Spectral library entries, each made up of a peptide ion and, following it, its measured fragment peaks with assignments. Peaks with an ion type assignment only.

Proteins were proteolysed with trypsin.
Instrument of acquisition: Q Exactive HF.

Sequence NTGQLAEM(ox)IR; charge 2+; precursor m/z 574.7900
> 175.118;100 y1
> 188.102;37 a2
> 216.097;74 b2
> 564.277;33 y4
> 571.318;34 y5-CH4SO
> 635.316;97 y5
> 684.399;20 y6-CH4SO
> 748.401;81 y6
> 869.479;39 y8-CH4SO
> 933.479;71 y8
Confidence in the match: 0.99

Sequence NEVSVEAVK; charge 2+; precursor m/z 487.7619
> 147.112;28 y1
> 187.107;4 internal-VS
> 216.097;55 a2
> 226.081;22 b2-H2O
> 244.092;50 b2
> 246.180;4 y2
> 317.216;9 y3
> 343.160;9 b3
> 387.186;10 internal-SVEA
> 446.260;14 y4
> 545.328;7 y5
> 632.360;100 y6
> 731.427;76 y7
Confidence in the match: 0.99

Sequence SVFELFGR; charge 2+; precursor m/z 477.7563
> 159.112;90 a2
> 175.118;19 y1
> 187.107;19 b2
> 232.139;6 y2
> 249.122;20 internal-FE-CO
> 277.117;23 internal-FE
> 362.180;1 y3-NH3
> 379.207;22 y3
> 390.199;3 internal-FEL
> 492.290;59 y4
> 621.332;36 y5
> 768.399;100 y6
Confidence in the match: 0.99

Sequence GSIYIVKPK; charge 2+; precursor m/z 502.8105
> 147.112;26 y1
> 173.128;9 internal-SI-CO
> 201.123;16 internal-SI
> 226.154;14 y2-H2O
> 228.170;18 internal-VK
> 240.133;56 b3-H2O
> 244.165;58 y2
> 249.159;38 internal-IY-CO
> 258.144;24 b3
> 277.153;32 internal-IY
> 372.259;22 y3
> 471.327;45 y4
> 584.411;71 y5
> 747.474;100 y6
Confidence in the match: 0.99